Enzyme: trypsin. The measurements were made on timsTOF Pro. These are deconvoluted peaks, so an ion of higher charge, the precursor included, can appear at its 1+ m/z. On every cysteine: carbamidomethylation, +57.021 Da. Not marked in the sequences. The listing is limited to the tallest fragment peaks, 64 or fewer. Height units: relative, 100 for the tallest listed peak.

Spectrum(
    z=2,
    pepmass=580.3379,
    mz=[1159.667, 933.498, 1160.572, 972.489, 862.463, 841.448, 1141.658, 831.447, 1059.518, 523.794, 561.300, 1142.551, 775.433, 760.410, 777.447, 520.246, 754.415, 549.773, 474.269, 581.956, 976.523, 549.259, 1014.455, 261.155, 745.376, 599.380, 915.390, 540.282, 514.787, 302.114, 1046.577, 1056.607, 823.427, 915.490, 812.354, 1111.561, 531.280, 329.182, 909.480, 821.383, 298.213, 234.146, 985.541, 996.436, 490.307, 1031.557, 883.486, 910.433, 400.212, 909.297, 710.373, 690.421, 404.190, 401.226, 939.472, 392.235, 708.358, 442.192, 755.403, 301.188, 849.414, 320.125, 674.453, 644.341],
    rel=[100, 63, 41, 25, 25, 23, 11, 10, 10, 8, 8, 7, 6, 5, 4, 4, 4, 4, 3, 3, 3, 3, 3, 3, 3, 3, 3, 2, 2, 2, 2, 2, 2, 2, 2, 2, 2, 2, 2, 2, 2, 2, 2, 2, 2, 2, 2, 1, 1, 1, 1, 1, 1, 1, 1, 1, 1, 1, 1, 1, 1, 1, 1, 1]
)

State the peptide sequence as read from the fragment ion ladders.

The precursor at m/z 580.3379, charge 2+, has a neutral mass of 1158.661 Da.

Stepping through the y ions from the C-terminus, beginning from water plus a proton (19.018):
y? 474.269: +455.251 = an unread stretch
y? 561.300: +87.031 = S
y? 775.433: +214.133 = a gap that could be L/I + T
y? 862.463: +87.030 = S
y? 933.498: +71.035 = A
y? 1046.577: +113.079 = L/I
Step from the last y ion to MH+: 113.09 = L/I

Take a proton (1.007) as the start and read the b series from the N-terminus:
b? 298.213: +297.206 = an unread stretch
b? 599.380: +301.167 = an unread stretch
b? 985.541: +386.161 = an unread stretch
From: last b ion; to: whole peptide (MH+ - H2O); difference: 156.12 = R

Given the precursor mass, the b ion at 985.541 and the y ion at 474.269 break bonds that are 299.13 apart: an unread stretch

Together the steps give LLAS{214.133}S{299.13}R, with each open stretch written as its mass. L = Leu or Ile.

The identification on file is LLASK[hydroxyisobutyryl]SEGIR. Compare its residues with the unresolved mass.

The gap of 214.133 is K[hydroxyisobutyryl], calculated 214.132.
The gap of 299.13 is EGI, calculated 299.148.
Whole peptide: calculated 1158.661 Da, measured 1158.661.

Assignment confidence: 90%
Labelled peaks: y(4) at 474.269 | y(5) at 561.300 | y(6) at 775.433 | y(7) at 862.463 | y(8) at 933.498 | y(9) at 1046.577 | y(9) 2+ at 523.794 | b(3) at 298.213 | b(5) at 599.380 | b(9) at 985.541 | y(8)-H2O at 915.490 | y(9)-H2O 2+ at 514.787 | prec at 1159.667